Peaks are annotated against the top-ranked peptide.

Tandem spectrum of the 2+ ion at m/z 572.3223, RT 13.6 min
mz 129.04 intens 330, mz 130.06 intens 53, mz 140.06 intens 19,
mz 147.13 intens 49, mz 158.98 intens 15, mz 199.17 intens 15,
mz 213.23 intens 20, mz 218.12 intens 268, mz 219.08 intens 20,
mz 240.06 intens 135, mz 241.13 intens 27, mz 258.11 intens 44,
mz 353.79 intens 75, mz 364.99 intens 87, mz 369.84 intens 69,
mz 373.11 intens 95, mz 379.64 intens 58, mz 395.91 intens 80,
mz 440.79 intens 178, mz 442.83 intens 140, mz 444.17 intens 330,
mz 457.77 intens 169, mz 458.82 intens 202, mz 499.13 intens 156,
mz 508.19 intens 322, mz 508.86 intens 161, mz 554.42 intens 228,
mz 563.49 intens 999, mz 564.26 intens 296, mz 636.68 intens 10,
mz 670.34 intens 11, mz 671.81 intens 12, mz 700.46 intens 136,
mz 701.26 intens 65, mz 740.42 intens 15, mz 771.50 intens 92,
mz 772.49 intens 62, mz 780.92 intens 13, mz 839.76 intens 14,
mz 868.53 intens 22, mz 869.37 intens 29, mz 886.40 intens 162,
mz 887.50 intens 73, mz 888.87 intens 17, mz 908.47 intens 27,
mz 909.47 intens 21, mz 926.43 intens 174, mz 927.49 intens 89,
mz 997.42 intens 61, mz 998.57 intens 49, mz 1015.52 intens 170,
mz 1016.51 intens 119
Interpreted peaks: 129.04 is y1-H2O, 147.13 is y1, 218.12 is y2, 240.06 is b2-H2O, 258.11 is b2, 373.11 is b3, 444.17 is y4 or b4, 508.19 is y9 2+, 563.49 is precursor-H2O 2+, 700.46 is y6 or b6, 771.50 is y7, 868.53 is y8-H2O, 869.37 is y8-NH3, 886.40 is y8, 887.50 is y8 iso1, 908.47 is b8-H2O, 926.43 is b8, 927.49 is b8 iso1, 1015.52 is y9, 1016.51 is y9 iso1
Assignment: KEDAKKPEAK
ID confidence: 0.99
Share of listed intensity explained: 60% | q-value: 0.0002 | Protein: Immunoglobulin G-binding protein G (spg, P06654) | Location: 395-404 | Measured neutral mass: 1142.630 Da | Order not shown by the fragments: A4-E8

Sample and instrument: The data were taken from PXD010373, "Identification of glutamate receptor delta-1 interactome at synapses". Taxonomy: Mus musculus. Conditions of this sample: strain: Swiss; material: brain synaptic membrane fraction; time: postnatal day 15; extract: immunoprecipitation, on-bead tryptic digest. Proteolysis was carried out with trypsin. Tandem mass spectra were obtained on Orbitrap Fusion Lumos by means of HCD fragmentation. Expect fragment mass errors of up to 0.5 m/z.